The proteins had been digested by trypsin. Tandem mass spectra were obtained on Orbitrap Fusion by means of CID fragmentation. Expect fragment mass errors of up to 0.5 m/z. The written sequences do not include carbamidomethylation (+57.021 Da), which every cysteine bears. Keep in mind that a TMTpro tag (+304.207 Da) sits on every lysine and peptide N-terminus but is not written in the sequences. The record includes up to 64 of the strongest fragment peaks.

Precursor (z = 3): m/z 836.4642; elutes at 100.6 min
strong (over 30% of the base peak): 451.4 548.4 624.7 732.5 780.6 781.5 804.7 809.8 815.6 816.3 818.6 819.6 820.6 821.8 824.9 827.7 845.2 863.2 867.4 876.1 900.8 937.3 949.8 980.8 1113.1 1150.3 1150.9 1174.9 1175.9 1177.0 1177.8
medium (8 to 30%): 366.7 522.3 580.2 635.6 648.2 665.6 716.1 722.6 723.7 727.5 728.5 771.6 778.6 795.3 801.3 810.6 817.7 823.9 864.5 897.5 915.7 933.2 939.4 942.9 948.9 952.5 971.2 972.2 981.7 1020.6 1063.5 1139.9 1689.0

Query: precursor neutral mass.
From (m/z − 1.00728) × 3 we get 2506.371 Da.

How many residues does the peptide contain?
17 residues in total.

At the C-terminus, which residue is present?
Lysine, written K.

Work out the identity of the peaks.
  451.4 y1+
  548.4 y2+
  635.6 y3+
  665.6 b9++
  716.1 b10++
  722.6 y4+
  771.6 b11-H2O++
  780.6 b11++
  819.6 y5+
  820.6 y5+ isotope
  845.2 b12++
  867.4 y13++
  937.3 b14++
  980.8 b15++
  1689.0 b12+

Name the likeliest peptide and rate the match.
SERPPTILMTEEPSSPK - 99%